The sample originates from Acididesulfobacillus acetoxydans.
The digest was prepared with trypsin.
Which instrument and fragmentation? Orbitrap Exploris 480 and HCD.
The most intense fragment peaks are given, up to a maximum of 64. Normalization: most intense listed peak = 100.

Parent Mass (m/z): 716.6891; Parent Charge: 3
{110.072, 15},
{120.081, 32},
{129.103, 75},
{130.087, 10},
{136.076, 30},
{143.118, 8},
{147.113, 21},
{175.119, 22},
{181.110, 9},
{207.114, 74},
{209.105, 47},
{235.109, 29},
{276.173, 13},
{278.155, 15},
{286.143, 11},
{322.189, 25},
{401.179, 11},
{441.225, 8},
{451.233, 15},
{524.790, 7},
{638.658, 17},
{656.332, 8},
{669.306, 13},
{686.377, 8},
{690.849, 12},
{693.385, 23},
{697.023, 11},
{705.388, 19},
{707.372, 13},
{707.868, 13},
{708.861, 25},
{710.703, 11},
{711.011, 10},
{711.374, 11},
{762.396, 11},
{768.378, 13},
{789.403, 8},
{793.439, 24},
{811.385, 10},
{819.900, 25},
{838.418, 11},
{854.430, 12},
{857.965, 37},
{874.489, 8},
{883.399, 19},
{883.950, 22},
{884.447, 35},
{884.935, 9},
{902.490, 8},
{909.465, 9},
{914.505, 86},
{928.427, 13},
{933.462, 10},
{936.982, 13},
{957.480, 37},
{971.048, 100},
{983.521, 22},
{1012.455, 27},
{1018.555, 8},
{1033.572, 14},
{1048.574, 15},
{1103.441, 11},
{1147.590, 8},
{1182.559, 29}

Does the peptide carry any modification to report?
Nope.

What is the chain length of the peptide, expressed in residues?
18 residues.

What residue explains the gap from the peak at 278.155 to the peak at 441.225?
That is a gap of 163.070, so it matches tyrosine (Y) (residue mass 163.063).

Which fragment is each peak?
120.08 -> imm F; 129.10 -> y1-H2O; 130.09 -> y1-NH3; 136.08 -> imm Y; 147.11 -> y1; 207.11 -> a2; 235.11 -> b2; 278.16 -> y2; 441.23 -> y3; 638.66 -> y16^3+; 669.31 -> y5; 690.85 -> b12^2+; 711.01 -> precursor-NH3^3+; 768.38 -> y6; 811.39 -> y14-NH3^2+; 819.90 -> y14^2+; 838.42 -> b7; 854.43 -> b15^2+; 883.40 -> y7; 883.95 -> y15^2+; 884.45 -> y15^2+ M+1; 957.48 -> y16^2+; 1012.46 -> y8; 1182.56 -> y10

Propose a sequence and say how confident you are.
1) SFFKEQAKGLEDVNNYMK - 99%
Likely co-fragmented peptide: REDGVVLVDFER/2 at m/z 717.37, with 175.12 -> y1; 401.18 -> b3; 451.23 -> y3; 983.52 -> b9; 1033.57 -> y9